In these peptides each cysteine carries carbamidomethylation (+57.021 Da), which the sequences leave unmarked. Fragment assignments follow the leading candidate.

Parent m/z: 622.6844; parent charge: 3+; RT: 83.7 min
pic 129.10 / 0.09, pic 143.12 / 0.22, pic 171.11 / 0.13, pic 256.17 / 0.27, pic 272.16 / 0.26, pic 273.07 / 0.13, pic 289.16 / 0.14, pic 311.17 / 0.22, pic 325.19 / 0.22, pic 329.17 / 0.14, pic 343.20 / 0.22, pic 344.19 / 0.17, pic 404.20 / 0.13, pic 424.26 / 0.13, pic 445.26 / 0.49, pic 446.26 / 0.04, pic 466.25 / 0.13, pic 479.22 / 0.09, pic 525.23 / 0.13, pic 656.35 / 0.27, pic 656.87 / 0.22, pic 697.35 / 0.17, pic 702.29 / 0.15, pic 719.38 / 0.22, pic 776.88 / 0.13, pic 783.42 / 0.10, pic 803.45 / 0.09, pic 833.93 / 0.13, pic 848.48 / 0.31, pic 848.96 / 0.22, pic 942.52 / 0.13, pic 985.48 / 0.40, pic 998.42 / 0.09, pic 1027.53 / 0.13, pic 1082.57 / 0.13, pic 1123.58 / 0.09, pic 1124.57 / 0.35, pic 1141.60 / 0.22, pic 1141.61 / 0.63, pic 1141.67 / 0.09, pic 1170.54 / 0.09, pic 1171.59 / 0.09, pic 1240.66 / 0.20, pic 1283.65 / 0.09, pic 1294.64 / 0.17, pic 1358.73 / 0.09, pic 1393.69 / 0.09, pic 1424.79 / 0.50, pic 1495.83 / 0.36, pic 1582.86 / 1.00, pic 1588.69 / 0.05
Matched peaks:
289.16,y2 +NR
445.26,y3 +R
1141.60,y9
1240.66,y10 +V
656.35,y11^2 +A
1424.79,y12 +L
1495.83,y13 +A
1582.86,y14 +S
848.48,y15^2 +I
171.11,b2 +GL
1027.53,y8-NH3
1123.58,y9-H2O
1124.57,y9-NH3
783.42,y14-NH3^2
424.26,b5-H2O
143.12,a2
272.16,internal ISA
343.20,internal SALA
Assignment: GLISALAVPLLEEDRNR
Probability: 0.99
Other contenders: none in contention
Formula: C81H140N24O26
Calculated mass: 1865.0371 Da
Mass error: -3.0 ppm
Bond coverage: 9 of 16
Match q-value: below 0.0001
Stretches of unproven order: G1-L2, P9-D14, N16-R17

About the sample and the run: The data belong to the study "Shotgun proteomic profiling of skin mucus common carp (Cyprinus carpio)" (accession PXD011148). The origin of the sample is Cyprinus carpio. Mucus solubilized in urea/thiourea/CHAPS lysis buffer, sonicated; 1D SDS-PAGE, silver staining, in-gel trypsin digestion; nano-LC on a 25 cm PepMap C18 column, TripleTOF 5600+ with IDA library runs and SWATH quantification. Protein cleavage by trypsin. Instrument: TripleTOF 5600.